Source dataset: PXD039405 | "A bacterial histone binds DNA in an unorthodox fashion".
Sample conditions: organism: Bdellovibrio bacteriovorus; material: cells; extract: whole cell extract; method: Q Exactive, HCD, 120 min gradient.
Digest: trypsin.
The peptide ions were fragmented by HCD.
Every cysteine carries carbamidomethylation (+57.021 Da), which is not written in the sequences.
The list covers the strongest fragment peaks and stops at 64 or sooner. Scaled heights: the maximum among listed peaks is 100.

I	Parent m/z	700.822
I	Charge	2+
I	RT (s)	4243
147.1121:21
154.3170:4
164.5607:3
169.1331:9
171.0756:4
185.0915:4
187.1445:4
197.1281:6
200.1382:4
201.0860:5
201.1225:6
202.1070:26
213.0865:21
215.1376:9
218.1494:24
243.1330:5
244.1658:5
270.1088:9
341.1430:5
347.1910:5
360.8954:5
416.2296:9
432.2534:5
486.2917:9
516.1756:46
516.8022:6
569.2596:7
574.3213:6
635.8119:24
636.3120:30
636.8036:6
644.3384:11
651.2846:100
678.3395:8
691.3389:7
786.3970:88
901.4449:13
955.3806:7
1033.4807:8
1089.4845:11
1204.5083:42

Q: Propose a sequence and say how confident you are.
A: VPN(+0.98)GMDPDQVEAK
Certainty: 99%

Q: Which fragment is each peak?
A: 651.2846 y12²⁺; 786.3970 y7; 516.1756 internal-PN(+0.98)GMD; 1204.5083 y11; 218.1494 y2; 147.1121 y1; 213.0865 internal-PN(+0.98); 1089.4845 y10; 169.1331 a2; 270.1088 internal-PN(+0.98)G; 955.3806 b9; 201.1225 y2-NH3; 574.3213 y5; 197.1281 b2; 341.1430 internal-PDQ; 201.0860 internal-EA; 347.1910 y3; 200.1382 y2-H2O; 185.0915 internal-PN(+0.98)-CO

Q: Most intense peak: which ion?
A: m/z 651.2846 is y12²⁺: the last 12 residues (PNGMDPDQVEAK), charge 2+.

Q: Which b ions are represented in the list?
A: b2 and b9.